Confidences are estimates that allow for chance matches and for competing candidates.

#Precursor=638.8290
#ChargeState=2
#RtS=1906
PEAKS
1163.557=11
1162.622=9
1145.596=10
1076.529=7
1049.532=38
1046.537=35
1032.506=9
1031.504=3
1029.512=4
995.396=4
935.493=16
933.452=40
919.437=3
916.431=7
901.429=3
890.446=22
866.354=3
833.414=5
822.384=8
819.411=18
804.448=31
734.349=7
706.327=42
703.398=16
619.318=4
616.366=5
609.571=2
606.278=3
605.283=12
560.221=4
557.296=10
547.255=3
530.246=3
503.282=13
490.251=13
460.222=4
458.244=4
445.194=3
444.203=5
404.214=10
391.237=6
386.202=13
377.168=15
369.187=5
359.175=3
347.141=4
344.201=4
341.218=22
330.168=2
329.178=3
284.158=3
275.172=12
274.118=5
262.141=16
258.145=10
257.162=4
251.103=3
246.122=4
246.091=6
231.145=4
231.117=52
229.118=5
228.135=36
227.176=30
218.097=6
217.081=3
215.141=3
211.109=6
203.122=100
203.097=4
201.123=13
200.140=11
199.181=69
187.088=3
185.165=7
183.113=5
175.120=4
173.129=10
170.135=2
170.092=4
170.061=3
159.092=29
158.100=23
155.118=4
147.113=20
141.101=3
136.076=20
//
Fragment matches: y1 +K at 147.113; y2 +D at 262.141; y3 +D at 377.168; y4 +I at 490.251; y5 +D at 605.283; y6 +T at 706.327; y7 +I at 819.411; y8 +N at 933.452; y9 +I at 1046.537; b2 +MV at 231.117; b3 +I at 344.201; b4 +N at 458.244; y8-NH3 at 916.431; y9-NH3 at 1029.512; a2 at 203.122; internal-ITD at 330.168; internal-INI at 341.218; internal-TDID at 445.194
Potential peptides:
1. MVINITDIDDK, 99%
Modified residues: none
Calculated mass: 1275.6381 Da
Precursor mass error: +4.2 ppm
Explained intensity: 39%
Bonds covered: 9 of 10
Measured neutral mass: 1275.643 Da
Cleavage: one end was not made by the enzyme

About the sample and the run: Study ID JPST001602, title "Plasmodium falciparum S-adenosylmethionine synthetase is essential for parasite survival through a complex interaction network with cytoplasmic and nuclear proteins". The sample: organism: Plasmodium falciparum; strain: NF54; extract: streptavidin pull-down of biotinylated proteins; method: nanoLC-MS/MS Orbitrap Exploris 480 DDA positive mode. Proteins were subjected to digestion with trypsin. Fragmented by HCD.